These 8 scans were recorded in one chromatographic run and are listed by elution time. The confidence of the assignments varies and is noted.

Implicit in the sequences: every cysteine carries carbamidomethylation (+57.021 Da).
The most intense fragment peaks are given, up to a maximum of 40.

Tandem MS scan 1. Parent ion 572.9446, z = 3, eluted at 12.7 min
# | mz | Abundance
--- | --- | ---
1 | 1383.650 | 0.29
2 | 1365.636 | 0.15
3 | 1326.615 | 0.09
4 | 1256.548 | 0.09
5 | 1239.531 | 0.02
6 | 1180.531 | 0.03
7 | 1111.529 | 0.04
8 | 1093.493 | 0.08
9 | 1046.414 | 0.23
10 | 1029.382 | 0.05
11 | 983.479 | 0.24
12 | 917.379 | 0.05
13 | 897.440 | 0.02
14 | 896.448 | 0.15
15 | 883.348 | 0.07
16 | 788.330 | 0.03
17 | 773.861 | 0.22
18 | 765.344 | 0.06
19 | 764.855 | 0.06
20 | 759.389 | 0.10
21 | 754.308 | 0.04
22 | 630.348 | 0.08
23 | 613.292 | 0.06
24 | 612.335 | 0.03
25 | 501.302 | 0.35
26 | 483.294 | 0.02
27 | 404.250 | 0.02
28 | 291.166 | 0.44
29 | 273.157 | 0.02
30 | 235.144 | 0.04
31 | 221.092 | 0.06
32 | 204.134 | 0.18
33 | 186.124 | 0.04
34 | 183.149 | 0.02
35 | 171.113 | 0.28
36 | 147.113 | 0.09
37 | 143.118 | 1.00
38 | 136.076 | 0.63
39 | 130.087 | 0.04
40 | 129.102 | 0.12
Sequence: AVYGTNQSHEEPISGK (0.99)
Modified residues: none | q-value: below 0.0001 | Organism: Sordaria macrospora | Residues whose order the peaks leave open: A1-V2
Peak annotations: 129.102 (y1-H2O) | 130.087 (y1-NH3) | 136.076 (Imm-Y) | 143.118 (a2) | 147.113 (y1) | 171.113 (b2) | 186.124 (y2-H2O) | 204.134 (y2) | 221.092 (internal-YG) | 273.157 (y3-H2O) | 291.166 (y3) | 404.250 (y4) | 483.294 (y5-H2O) | 501.302 (y5) | 612.335 (y6-H2O) | 613.292 (y11²⁺) | 630.348 (y6) | 759.389 (y7) | 764.855 (y14-H2O²⁺) | 765.344 (y14-NH3²⁺) | 773.861 (y14²⁺) | 896.448 (y8) | 983.479 (y9) | 1111.529 (y10) | 1326.615 (y12) | 1365.636 (y13-H2O) | 1383.650 (y13)

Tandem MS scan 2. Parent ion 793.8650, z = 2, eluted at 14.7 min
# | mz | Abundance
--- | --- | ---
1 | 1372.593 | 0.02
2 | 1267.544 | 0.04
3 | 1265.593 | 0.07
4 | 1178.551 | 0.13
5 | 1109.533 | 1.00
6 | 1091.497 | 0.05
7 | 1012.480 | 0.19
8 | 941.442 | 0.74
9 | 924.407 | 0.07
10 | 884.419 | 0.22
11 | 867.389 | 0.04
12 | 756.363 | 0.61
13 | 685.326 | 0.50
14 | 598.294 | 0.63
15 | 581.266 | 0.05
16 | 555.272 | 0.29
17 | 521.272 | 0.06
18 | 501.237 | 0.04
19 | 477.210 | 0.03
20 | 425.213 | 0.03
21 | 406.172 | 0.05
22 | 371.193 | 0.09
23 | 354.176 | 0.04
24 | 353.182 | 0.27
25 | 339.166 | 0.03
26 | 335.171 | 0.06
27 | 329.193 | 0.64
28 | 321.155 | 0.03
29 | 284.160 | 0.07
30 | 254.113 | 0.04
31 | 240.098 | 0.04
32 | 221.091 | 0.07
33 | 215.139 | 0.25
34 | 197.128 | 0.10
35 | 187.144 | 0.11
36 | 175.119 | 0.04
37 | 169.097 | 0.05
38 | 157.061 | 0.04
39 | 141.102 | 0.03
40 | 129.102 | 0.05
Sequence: unassigned

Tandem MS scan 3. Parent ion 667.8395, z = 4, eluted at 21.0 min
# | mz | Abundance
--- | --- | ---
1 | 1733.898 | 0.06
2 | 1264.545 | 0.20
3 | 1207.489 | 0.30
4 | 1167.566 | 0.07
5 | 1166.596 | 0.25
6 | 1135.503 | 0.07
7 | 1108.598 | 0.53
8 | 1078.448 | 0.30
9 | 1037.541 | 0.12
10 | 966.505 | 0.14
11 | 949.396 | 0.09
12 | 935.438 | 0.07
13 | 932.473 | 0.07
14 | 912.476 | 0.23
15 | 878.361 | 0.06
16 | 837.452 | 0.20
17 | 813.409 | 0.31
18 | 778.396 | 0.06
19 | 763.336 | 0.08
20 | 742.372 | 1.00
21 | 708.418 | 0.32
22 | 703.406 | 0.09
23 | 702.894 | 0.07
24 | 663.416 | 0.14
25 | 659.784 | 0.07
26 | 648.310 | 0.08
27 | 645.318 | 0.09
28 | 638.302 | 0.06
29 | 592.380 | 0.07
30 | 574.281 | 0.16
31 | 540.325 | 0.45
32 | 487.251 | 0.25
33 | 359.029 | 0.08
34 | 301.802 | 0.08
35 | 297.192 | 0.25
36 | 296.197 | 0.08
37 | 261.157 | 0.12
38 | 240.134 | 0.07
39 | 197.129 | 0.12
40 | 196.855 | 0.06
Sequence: RKTAT[+79.9663]PAEEAEPAKPVVAPASPENK (0.45); or RKT[+79.9663]ATPAEEAEPAKPVVAPASPENK (0.15)
The site of the modification is ambiguous.
Peak annotations (best match): 197.129 (internal-PV) | 240.134 (internal-APA) | 261.157 (y2) | 296.197 (internal-PVV) | 297.192 (internal-PAK) | 487.251 (y4) | 540.325 (b5-H3PO4) | 574.281 (y5) | 592.380 (internal-PAKPVV) | 638.302 (b5) | 645.318 (y6) | 702.894 (y14²⁺) | 708.418 (b7-H3PO4) | 742.372 (y7) | 813.409 (y8) | 837.452 (b8-H3PO4) | 912.476 (y9) | 935.438 (b8) | 966.505 (b9-H3PO4) | 1037.541 (b10-H3PO4) | 1108.598 (y11) | 1135.503 (b10) | 1264.545 (b11) | 1733.898 (y17)

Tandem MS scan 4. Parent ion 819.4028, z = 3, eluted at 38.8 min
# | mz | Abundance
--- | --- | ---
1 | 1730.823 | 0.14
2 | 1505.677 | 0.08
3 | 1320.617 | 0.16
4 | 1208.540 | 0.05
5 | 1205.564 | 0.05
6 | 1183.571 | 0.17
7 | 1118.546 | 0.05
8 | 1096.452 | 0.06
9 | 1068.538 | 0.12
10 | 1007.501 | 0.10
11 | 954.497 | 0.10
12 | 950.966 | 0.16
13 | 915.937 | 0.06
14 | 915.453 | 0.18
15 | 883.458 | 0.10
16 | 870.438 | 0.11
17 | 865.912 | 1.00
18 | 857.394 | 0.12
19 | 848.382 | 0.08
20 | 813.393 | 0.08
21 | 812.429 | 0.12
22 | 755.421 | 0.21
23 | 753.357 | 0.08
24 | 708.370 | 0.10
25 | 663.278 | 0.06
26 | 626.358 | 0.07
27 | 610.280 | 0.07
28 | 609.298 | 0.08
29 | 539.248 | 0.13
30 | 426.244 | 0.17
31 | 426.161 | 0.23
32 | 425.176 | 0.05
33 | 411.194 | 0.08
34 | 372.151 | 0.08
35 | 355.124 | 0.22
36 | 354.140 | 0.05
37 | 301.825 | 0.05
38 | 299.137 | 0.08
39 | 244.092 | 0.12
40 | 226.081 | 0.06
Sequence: QDQALAVPQGQHN[+0.9840]NAAGESLPGPR (0.95)
Modified residues: deamidation on N13 | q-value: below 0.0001 | Organism: Sordaria macrospora | Residues whose order the peaks leave open: Q1-D2, P8-Q9, G10-Q11, G17-E18, S19-L20, P21-R24
Peak annotations: 226.081 (b2-H2O) | 244.092 (b2) | 354.140 (b3-H2O) | 355.124 (b3-NH3) | 372.151 (b3) | 425.176 (b4-H2O) | 426.161 (b4-NH3) | 426.244 (y4) | 539.248 (b5-NH3) | 609.298 (b6-H2O) | 610.280 (b6-NH3) | 626.358 (y6) | 708.370 (b7-H2O) | 753.357 (y15²⁺) | 812.429 (y8) | 813.393 (precursor-H2O³⁺) | 857.394 (y17-NH3²⁺) | 865.912 (y17²⁺) | 883.458 (y9) | 915.453 (y18²⁺) | 915.937 (b18²⁺) | 950.966 (y19²⁺) | 954.497 (y10) | 1007.501 (y20²⁺) | 1068.538 (y11) | 1118.546 (b11-H2O) | 1183.571 (y12) | 1320.617 (y13) | 1730.823 (y17)

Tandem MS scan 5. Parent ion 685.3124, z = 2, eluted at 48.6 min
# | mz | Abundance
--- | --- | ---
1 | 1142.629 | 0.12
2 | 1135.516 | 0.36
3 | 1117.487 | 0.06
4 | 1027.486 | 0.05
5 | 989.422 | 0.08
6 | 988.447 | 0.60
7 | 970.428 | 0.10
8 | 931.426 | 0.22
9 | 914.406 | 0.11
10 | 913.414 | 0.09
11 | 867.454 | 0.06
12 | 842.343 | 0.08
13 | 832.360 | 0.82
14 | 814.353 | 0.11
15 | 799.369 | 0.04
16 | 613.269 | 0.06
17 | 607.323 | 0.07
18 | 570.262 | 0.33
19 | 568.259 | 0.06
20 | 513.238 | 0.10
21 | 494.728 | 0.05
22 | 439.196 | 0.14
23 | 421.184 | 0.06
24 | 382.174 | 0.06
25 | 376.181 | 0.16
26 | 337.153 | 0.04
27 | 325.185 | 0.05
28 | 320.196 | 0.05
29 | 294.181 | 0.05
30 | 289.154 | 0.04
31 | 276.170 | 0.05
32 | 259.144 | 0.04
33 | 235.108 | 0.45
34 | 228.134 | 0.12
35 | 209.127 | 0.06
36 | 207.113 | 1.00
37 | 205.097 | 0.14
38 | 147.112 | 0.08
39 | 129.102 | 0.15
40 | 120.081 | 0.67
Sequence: SFFGVFDGHGGDK (0.99)
Modified residues: none | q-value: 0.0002 | Organism: Sordaria macrospora | Residues whose order the peaks leave open: S1-F2, F6-D7, G10-D12
Peak annotations: 120.081 (Imm-F) | 129.102 (y1-H2O) | 147.112 (y1) | 205.097 (internal-FG) | 207.113 (a2) | 235.108 (b2) | 376.181 (y4) | 382.174 (b3) | 421.184 (b4-H2O) | 439.196 (b4) | 494.728 (y10²⁺) | 513.238 (y5) | 568.259 (y11²⁺) | 570.262 (y6) | 814.353 (y8-H2O) | 832.360 (y8) | 913.414 (y9-H2O) | 914.406 (y9-NH3) | 931.426 (y9) | 970.428 (y10-H2O) | 988.447 (y10) | 1135.516 (y11)

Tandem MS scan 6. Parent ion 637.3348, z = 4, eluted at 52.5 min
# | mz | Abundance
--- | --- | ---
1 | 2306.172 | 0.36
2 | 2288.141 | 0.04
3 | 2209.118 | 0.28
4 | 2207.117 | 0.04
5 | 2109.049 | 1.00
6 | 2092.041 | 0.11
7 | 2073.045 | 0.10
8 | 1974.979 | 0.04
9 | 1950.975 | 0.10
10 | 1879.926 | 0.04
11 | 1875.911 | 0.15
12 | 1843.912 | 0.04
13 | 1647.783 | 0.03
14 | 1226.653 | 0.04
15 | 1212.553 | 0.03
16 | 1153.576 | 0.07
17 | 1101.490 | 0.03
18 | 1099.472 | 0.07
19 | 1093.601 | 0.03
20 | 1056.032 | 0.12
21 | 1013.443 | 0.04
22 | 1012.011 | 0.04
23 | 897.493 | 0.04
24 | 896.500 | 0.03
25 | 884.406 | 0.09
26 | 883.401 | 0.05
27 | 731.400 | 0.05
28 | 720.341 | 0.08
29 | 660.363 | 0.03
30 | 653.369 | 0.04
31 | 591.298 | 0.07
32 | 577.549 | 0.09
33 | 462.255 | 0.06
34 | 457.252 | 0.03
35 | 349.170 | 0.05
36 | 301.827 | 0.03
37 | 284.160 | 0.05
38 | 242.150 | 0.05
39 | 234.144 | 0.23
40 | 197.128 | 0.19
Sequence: AGLPVSAAARPVKDLSEYEELDSK at M+1 (0.90)
Modified residues: none | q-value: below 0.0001 | Organism: Sordaria macrospora | Residues whose order the peaks leave open: A1-L3, V5-D14, S16-E17, S23-K24
Peak annotations: 234.144 (y2) | 242.150 (b3) | 349.170 (y3) | 462.255 (y4) | 591.298 (y5) | 720.341 (y6) | 883.401 (y7) | 884.406 (y7 isotope) | 1099.472 (y9) | 1212.553 (y10) | 2207.117 (y20)

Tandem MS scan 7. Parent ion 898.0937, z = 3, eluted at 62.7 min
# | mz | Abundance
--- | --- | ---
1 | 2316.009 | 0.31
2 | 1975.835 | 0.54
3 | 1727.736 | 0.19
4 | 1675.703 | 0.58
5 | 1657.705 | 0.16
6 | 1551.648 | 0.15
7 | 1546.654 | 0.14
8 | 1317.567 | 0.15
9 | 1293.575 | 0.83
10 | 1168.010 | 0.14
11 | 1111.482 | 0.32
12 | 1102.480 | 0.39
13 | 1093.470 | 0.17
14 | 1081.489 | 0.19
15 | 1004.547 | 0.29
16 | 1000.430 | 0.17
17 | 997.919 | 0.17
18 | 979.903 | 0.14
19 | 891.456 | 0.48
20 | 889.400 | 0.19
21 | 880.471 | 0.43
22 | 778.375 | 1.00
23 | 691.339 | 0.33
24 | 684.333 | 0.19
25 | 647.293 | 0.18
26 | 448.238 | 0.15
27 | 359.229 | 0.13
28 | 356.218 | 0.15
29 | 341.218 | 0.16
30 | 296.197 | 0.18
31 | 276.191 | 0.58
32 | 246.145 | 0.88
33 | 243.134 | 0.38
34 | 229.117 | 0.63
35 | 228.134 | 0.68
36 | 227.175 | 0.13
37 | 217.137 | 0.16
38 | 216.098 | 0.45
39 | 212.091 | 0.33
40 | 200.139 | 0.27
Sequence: SQGTSQTSSSHTQTQESSSGLGGLLNI (0.60)
Peak annotations: 216.098 (b2) | 228.134 (y2-H2O) | 229.117 (y2-NH3) | 246.145 (y2) | 341.218 (y3-H2O) | 359.229 (y3) | 1317.567 (b13) | 1657.705 (b16-H2O) | 1675.703 (b16) | 1975.835 (b20-H2O)

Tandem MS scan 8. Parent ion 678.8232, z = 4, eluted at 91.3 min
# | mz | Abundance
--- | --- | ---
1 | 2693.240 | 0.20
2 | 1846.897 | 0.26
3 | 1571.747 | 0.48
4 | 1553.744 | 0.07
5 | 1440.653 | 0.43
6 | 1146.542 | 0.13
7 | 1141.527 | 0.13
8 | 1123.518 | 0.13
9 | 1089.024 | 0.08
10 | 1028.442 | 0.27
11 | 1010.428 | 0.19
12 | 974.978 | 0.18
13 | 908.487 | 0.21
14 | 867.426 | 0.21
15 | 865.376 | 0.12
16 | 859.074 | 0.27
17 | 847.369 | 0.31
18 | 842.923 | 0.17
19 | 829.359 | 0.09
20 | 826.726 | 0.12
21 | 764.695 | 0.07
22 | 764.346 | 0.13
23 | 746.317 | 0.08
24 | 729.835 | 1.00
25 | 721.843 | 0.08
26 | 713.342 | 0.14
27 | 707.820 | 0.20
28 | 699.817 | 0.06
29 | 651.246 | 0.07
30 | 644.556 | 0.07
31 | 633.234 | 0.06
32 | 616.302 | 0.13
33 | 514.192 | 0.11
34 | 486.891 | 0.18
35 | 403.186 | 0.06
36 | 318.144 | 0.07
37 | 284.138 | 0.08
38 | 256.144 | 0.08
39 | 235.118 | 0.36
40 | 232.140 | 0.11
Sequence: unknown

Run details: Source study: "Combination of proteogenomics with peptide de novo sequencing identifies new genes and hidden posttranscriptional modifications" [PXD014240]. Sample organism: Sordaria macrospora. Sample details: strain: R19027 (wild type); genotype: wild type; genome: PRJNA391581; material: mycelium; time: 7 days; medium: BMM liquid medium; method: trypsin digestion, pH 8. The proteins were cleaved with trypsin.